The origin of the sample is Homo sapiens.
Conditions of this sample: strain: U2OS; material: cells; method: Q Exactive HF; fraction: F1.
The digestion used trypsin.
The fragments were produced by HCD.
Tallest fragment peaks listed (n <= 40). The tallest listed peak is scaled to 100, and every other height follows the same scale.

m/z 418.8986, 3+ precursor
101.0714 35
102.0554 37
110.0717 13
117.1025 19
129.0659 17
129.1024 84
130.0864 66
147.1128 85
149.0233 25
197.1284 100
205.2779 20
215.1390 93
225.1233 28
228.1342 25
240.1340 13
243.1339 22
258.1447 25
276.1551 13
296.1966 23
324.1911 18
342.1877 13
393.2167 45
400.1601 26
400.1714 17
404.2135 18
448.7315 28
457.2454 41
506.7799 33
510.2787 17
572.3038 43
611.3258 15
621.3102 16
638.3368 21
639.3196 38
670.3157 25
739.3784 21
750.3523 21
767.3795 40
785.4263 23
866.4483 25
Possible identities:
  ELVQGRPAGAEK 0.99
Modified residues: none | Formula: C53H91N17O18 | Theoretical neutral mass: 1253.6728 Da | Explained intensity: 62% | Cleavages seen: 7 of 11 | Protein: Zinc finger protein 629 (ZNF629, Q9UEG4) | Organism: Homo sapiens
Labelled peaks:
- 101.0714: Q immonium
- 102.0554: a1
- 129.0659: int. AG
- 129.1024: y1-H2O
- 130.0864: y1-NH3
- 147.1128: y1
- 215.1390: a2
- 225.1233: b2-H2O
- 228.1342: int. VQ
- 243.1339: b2
- 258.1447: y2-H2O
- 276.1551: y2
- 324.1911: b3-H2O
- 342.1877: int. QGR
- 393.2167: y8++
- 404.2135: y4
- 448.7315: y9-NH3++
- 457.2454: y9++
- 506.7799: y10++
- 572.3038: y6
- 785.4263: y8